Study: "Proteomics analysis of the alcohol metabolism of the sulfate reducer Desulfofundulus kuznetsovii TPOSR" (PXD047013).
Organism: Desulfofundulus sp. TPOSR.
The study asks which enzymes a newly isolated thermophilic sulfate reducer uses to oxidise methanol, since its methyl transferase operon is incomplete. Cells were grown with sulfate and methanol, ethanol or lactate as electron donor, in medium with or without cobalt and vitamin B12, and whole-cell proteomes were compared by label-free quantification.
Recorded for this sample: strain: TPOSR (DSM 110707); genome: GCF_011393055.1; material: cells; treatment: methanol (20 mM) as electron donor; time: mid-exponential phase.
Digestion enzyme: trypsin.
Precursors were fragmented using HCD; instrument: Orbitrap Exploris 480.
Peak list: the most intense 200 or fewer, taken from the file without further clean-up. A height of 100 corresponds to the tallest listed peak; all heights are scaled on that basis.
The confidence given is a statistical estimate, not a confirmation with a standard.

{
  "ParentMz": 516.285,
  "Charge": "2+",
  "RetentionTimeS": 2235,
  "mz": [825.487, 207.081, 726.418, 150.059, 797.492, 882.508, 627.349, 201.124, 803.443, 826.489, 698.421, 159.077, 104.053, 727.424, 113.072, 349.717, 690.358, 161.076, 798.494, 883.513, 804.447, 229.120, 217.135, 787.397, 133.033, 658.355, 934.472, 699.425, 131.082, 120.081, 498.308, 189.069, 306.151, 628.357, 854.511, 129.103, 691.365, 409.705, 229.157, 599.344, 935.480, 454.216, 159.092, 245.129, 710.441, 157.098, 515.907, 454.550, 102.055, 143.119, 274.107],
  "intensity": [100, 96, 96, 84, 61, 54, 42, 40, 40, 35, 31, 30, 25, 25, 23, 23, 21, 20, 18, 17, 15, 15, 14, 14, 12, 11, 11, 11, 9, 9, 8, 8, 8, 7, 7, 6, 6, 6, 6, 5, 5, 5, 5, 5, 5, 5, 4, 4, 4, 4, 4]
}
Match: DLIREVVGM
Est. probability: 0.99
Mods: none
Chemical formula: C44H78N12O14S
Bonds covered: 7 of 8
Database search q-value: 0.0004
Order not fixed by the main ion series: D1-L2
Identified fragments: 102.055 (imm E), 104.053 (imm M), 129.103 (int VG-CO), 150.059 (y1), 157.098 (int VG), 189.069 (y2-H2O), 201.124 (a2), 207.081 (y2), 229.120 (b2), 306.151 (y3), 498.308 (b4), 627.349 (b5), 628.357 (b5 isotope), 690.358 (y6), 691.365 (y6 isotope), 698.421 (a6), 699.425 (a6 isotope), 726.418 (b6), 727.424 (b6 isotope), 797.492 (a7), 798.494 (a7 isotope), 803.443 (y7), 804.447 (y7 isotope), 825.487 (b7), 826.489 (b7 isotope), 854.511 (a8), 882.508 (b8), 883.513 (b8 isotope)